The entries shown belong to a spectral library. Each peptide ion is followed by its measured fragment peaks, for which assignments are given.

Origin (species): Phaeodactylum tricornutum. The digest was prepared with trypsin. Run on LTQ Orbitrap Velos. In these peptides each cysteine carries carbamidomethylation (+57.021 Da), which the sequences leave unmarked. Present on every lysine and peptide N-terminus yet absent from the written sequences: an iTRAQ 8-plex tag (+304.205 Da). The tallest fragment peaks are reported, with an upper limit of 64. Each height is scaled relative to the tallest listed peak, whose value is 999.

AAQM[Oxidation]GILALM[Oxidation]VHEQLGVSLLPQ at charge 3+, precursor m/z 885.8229
107.004 22
129.105 23
147.076 143 y1
152.885 23
205.692 23
226.859 23
227.101 48 y2-NH3
244.129 999 y2
252.226 21
253.598 25
276.953 23
337.709 26
357.208 34 y3
364.768 25
376.241 44
401.594 22
430.354 23
560.739 27
565.935 23
575.334 26 b3
634.296 26
644.881 24
664.811 23
724.959 25
774.874 27
786.944 33 b12^2
821.333 34
837.449 31
851.440 49 b13^2
851.965 49
883.484 93
884.001 38
899.333 27
901.831 29
915.484 108 b14^2
940.034 48
968.551 33
969.037 96
972.017 44 b15^2
974.563 25
1000.526 111 b16^2
1018.564 41
1020.575 30
1050.044 53
1050.568 105
1052.576 77
1076.608 30 b8
1077.652 32
1084.578 114 b18-H2O^2
1093.589 51 b18^2
1094.067 39
1095.635 33
1109.103 45
1109.625 39
1125.682 29
1141.107 55 b19-H2O^2
1150.122 27 b19^2
1189.665 28
1206.690 46 b20^2
1207.175 94
1387.518 27
1653.259 29
1810.490 30
Estimated confidence: 99%

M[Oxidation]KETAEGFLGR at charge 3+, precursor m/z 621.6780
141.093 12
143.100 15
145.109 19
147.109 26
158.092 13 y1-NH3
159.103 14
175.119 37 y1
201.184 54
203.183 30
205.190 13
215.113 16 y2-NH3
219.194 66
221.194 33
223.200 23
305.210 23 cleaved tag
328.199 12 y3-NH3
410.779 13
452.243 29 b1
475.294 28
507.295 33 b3^2
525.822 19
549.313 69 y5
586.344 13
594.341 27
595.002 13
600.010 104
600.344 999 precursor-CH4SO^3
601.329 19
615.672 43 precursor-H2O^3
625.862 16
654.373 17
678.357 31 y6
686.368 32 b7^2
705.372 12
705.876 16
706.390 37 y10^2
713.905 14
727.900 23
734.910 19
747.912 208
749.394 45 y7
759.901 21 b8^2
779.910 151
788.918 14
789.416 15
789.916 29
790.922 64
816.957 15
817.447 13
817.956 23
818.954 23
821.912 17
822.921 29
825.962 20
826.457 24
826.958 48
827.964 49
850.444 67 y8
857.955 13
858.462 19
858.961 37
979.477 40 y9
980.493 17
1190.615 13
Estimated confidence: 99%

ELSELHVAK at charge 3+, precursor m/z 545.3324
102.055 64 imm E
110.071 999 imm H
136.075 40
143.101 38
145.108 39
153.109 33
157.097 44
158.081 48
159.104 35
160.088 26
161.110 74
162.095 39
163.111 38
175.119 76
201.184 105
203.184 38
205.190 30
209.140 71 HV-CO internal
219.194 139
221.194 59
223.155 26 LH-CO internal
223.201 42
237.135 67 HV internal
251.150 61 LH internal
305.209 108 cleaved tag
308.682 27
329.146 48
357.141 60
378.918 35
379.743 238 y4^2
434.252 122 b1
436.286 48 y5^2
451.315 373 y1
452.245 36
493.283 125
495.251 30
507.281 439 b6^2
519.346 49 a2
521.351 48
522.353 848 y2
539.324 39 precursor-H2O^3
542.818 31
547.336 78 b2
556.813 83 b7^2
564.399 34
567.873 117
616.357 56 b3-H2O
620.425 31
621.421 630 y3
634.369 86 b3
665.387 48
734.496 45
735.417 57 a4
736.430 63
745.435 55
745.942 67
746.440 107
758.478 119 y4
762.410 34
763.411 587 b4
848.502 67 a5
875.494 44
876.495 773 b5
1013.554 37 b6
Estimated confidence: 99%

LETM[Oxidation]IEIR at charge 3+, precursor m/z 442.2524
102.055 332 imm E
139.087 79
141.100 70
143.101 107
145.103 97
147.109 66
149.116 75
152.609 52
153.108 719
157.097 101
158.091 76 y1-NH3
167.081 88
175.119 378 y1
185.092 67
195.075 59
201.184 123
205.190 52
213.087 53
215.138 58 IE-CO internal
219.194 131
223.201 84
243.134 78 IE internal
249.090 52 TM[Oxidation] internal
271.177 90 y2-NH3
288.203 717 y2
304.227 53
305.209 387
307.187 154
315.691 106
342.111 53
343.210 132
348.705 56
357.711 108
390.300 118 a1
399.235 78 y3-H2O
399.754 52
408.913 89
413.229 61
414.916 356
417.246 679 y3
418.293 999 b1
420.919 265 precursor-CH4SO^3
424.270 52
451.313 141
519.341 115 a2
530.330 987 y4
540.314 232
547.336 625 b2
579.409 153
586.336 73
604.356 63
612.362 66
613.366 352 y5-CH4SO
630.373 310 b3-H2O
648.384 158 b3
677.365 228 y5
696.407 59
714.414 318 y6-CH4SO
778.412 160 y6
795.418 77 b4
825.446 208
843.458 132 y7-CH4SO
860.480 96
889.445 75 y7-H2O
Estimated confidence: 99%

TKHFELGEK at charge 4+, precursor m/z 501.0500
110.071 114 imm H
141.094 26
147.110 38
159.103 24
161.111 19
201.183 34
203.183 46
219.195 45
221.194 77
249.123 34 FE-CO internal
277.119 68 FE internal
305.208 47 cleaved tag
316.210 26
316.542 148
325.543 24
325.875 384 b3^3
365.566 108
374.898 274 b4^3
399.185 19
405.780 25
408.245 16
408.581 170
417.579 103
417.912 999 b5^3
419.279 34
419.780 295 b2^2
446.274 75
451.314 248 y1
455.271 38
455.607 343 b6^3
474.312 102
474.614 174 b7^3
487.809 60
488.309 447 b3^2
496.299 17
496.547 206 precursor-H2O^4
496.798 162 precursor-NH3^4
508.296 40
517.299 17
517.628 149 b8^3
547.851 16
560.321 16
561.841 51 b4^2
566.331 123
580.356 106 y2
582.318 28 y7^2
582.827 24
594.333 18
613.023 26
613.690 40
619.027 79
625.866 19
626.365 149 b5^2
636.374 23
637.377 491 y3
682.908 49 b6^2
711.416 37 b7^2
749.460 21
750.462 273 y4
775.938 22 b8^2
784.938 20
848.987 30
879.503 127 y5
1026.576 31 y6
Estimated confidence: 99%